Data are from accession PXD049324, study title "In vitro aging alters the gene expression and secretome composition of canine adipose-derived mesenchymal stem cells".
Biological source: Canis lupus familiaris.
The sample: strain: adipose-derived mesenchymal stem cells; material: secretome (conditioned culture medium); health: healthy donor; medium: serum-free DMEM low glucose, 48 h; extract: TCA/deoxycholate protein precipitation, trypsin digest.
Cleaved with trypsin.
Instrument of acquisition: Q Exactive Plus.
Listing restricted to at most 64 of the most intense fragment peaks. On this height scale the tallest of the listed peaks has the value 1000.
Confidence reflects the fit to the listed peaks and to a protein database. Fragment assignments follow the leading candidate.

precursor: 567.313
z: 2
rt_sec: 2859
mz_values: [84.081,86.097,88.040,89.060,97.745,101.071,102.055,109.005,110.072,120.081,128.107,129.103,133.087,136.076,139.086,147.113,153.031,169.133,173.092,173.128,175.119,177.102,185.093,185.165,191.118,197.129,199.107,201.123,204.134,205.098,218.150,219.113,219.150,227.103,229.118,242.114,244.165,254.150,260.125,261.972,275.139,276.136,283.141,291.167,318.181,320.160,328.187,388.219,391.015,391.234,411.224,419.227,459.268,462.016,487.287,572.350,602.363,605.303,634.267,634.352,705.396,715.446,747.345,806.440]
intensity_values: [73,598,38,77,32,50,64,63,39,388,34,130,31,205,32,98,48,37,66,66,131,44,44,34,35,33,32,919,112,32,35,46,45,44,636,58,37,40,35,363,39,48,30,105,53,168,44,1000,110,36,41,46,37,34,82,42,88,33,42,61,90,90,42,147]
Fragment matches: immonium K-17 84.081, immonium L/I 86.097, a1 88.040, immonium F 120.081, y1-18 129.103, y1 147.113, VP-28 internal 169.133, TA internal 173.092, PS internal 185.093, AF-28 internal 191.118, VP internal 197.129, a2 201.123, y2 204.134, AF internal 219.113, b2 229.118, PSG internal 242.114, y3 291.167, AFV internal 318.181, TAF internal 320.160, b3 328.187, y4 388.219, b4-18 411.224, VTAF internal 419.227, y5 487.287, y6 634.352, y7 705.396, y8 806.440
Peptide call: DLVTAFVPSGK - 99%
Molecular formula: C52H84N12O16
Backbone bonds with an ion: 9 of 10
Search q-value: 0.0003
Protein: Acid ceramidase (ASAH1, A0A8C0NVC1)
Position in protein: 82-92
Species: Canis lupus
Stretches of unproven order: D1-L2